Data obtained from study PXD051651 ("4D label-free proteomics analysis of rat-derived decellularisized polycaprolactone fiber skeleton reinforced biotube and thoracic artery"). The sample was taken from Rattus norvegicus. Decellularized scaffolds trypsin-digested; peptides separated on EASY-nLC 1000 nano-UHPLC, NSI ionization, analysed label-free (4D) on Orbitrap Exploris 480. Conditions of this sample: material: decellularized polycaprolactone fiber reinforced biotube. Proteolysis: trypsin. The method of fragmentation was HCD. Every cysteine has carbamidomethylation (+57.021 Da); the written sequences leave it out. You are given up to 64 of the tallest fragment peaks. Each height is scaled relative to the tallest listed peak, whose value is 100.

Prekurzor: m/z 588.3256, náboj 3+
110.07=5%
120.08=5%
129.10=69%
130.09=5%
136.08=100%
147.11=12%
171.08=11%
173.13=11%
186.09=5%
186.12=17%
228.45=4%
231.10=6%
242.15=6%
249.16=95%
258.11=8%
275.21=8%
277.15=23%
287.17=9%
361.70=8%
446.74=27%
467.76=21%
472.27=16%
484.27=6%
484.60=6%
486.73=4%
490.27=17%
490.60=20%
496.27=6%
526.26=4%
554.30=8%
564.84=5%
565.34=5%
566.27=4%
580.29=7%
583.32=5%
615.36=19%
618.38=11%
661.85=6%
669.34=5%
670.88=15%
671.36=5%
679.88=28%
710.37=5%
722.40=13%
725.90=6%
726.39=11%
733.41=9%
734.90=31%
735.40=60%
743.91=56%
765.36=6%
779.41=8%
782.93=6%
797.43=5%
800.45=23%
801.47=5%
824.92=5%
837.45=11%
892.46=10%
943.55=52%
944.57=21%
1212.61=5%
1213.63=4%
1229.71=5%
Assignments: y1-18 = 129.10, y1-17 = 130.09, imm Y = 136.08, y1 = 147.11, GK internal = 186.12, ET internal = 231.10, LQ internal = 242.15, a2 = 249.16, QE internal = 258.11, y2 = 275.21, b2 = 277.15, TGK internal = 287.17, y8^2+ = 472.27, y13^3+ = 496.27, y10^2+ = 564.84, y10^2+ isotope = 565.34, y11^2+ = 615.36, y5 = 618.38, PLDETL internal = 669.34, y12-18^2+ = 670.88, y12-17^2+ = 671.36, y12^2+ = 679.88, y6 = 733.41, y13-18^2+ = 734.90, y13-17^2+ = 735.40, y13^2+ = 743.91, y14^2+ = 800.45, y8 = 943.55, y11 = 1229.71
Candidate: YLQETGKPLDETLKK (0.99)
Precursor mass error: +2.1 ppm; Matched intensity: 70%; Cleavages seen: 10 of 14; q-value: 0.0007; Observed mass: 1761.955 Da; Order not shown by the fragments: G6-K7, P8-L9, E11-L13